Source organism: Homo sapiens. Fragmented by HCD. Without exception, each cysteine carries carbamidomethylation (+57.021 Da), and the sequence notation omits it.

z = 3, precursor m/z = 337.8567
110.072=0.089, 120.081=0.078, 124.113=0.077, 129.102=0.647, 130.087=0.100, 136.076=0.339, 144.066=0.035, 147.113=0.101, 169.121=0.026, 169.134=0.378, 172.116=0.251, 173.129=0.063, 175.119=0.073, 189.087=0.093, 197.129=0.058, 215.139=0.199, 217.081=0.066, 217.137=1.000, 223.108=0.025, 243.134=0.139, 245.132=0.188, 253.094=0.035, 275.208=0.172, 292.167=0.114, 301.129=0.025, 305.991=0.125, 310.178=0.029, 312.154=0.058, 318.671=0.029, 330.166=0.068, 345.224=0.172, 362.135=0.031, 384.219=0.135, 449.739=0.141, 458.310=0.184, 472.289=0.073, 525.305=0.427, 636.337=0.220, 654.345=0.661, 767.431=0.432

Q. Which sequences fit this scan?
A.
* IMLESYKK [firm]

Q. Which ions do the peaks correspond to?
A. 129.102 -> y1-18, 130.087 -> y1-17, 136.076 -> Y immonium, 147.113 -> y1, 189.087 -> internal ES-28, 215.139 -> internal LE-28, 217.081 -> internal ES, 217.137 -> a2, 243.134 -> internal LE, 245.132 -> b2, 275.208 -> y2, 292.167 -> internal YK, 312.154 -> internal LES-18, 318.671 -> y5-18(2+), 330.166 -> internal LES, 384.219 -> y6(2+), 449.739 -> y7(2+), 525.305 -> y4, 636.337 -> y5-18, 654.345 -> y5, 767.431 -> y6

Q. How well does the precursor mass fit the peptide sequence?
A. Using the theoretical m/z of 337.8563, one obtains an error of +1.2 ppm.

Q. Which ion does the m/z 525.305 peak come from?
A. The ion y4 accounts for m/z 525.305: the last 4 residues (SYKK), charge 1+.

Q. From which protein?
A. COP9 signalosome complex subunit 3 (COPS3, Q9UNS2), residues 219 to 226.

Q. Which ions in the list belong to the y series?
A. y1, y2, y4, y5, y6 and y7.